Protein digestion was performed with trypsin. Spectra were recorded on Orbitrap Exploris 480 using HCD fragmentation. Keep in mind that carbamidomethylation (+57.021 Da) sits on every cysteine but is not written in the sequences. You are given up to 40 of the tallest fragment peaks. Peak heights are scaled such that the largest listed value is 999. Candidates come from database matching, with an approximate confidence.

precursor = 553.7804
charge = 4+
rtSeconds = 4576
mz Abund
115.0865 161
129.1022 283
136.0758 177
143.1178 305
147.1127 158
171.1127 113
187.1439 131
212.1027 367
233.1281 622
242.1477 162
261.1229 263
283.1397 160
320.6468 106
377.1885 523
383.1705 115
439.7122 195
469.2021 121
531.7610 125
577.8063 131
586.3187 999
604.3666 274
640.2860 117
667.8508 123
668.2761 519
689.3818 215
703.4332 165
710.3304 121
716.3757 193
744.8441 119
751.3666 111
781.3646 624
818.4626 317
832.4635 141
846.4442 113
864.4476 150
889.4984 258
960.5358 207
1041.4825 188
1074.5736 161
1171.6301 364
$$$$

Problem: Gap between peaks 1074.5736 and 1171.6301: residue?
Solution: Gap 97.0565: proline (P), residue mass 97.0528.

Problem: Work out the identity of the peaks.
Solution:
* 147.11 = y1+
* 604.37 = y5+
* 703.43 = y6+
* 818.46 = y7+
* 889.50 = y8+
* 960.54 = y9+
* 1074.57 = y10+
* 1171.63 = y11+
* 586.32 = y11++
* 667.85 = y12++
* 716.38 = y13++
* 668.28 = b6+
* 781.36 = b7+
* 439.71 = b8++
* 1041.48 = b9+
* 129.10 = y1-H2O+
* 577.81 = y11-NH3++
* 640.29 = a6+
* 212.10 = int(PN)
* 233.13 = int(PY-CO)
* 261.12 = int(PY)
* 283.14 = int(PNA)
* 469.20 = int(PNAAD)
* 136.08 = imm Y

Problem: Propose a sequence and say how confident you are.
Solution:
#1 AGECHLIPYPNAADVSELKK (prob. 0.99)